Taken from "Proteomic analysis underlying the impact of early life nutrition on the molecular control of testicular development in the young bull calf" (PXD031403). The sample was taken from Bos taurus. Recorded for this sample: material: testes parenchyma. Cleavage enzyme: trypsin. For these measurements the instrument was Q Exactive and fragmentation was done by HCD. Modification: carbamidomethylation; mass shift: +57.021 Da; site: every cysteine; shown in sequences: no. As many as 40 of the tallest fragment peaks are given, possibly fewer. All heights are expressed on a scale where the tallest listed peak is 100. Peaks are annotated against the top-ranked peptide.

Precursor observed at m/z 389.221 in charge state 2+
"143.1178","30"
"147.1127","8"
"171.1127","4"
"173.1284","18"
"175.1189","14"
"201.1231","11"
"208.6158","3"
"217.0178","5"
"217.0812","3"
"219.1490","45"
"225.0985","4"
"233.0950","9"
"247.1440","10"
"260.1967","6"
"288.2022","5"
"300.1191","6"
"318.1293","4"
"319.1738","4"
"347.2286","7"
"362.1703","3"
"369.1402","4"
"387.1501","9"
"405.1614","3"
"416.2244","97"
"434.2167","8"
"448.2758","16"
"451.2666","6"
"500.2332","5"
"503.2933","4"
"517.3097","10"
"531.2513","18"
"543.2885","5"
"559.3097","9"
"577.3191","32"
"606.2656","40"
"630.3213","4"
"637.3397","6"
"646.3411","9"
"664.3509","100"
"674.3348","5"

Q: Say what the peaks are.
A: y1 +K (147.1127); y2 +I (260.1967); y3 +S (347.2286); y4 +T (448.2758); y5 +E (577.3191); y6 +S (664.3509); b2 +LS (201.1231); y5-H2O (559.3097); y6-H2O (646.3411); b5-H2O (500.2332); a2 (173.1284); internal SET-H2O (300.1191); internal SET (318.1293); internal SETS (405.1614)

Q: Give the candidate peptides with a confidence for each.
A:
- LSETSIK (firm, 99%)
Likely also present: FVDPGSR (2+), giving y1 (175.1189); b2 (247.1440); y3 (319.1738); b3 (362.1703); y4 (416.2244); y5 (531.2513); y6 (630.3213)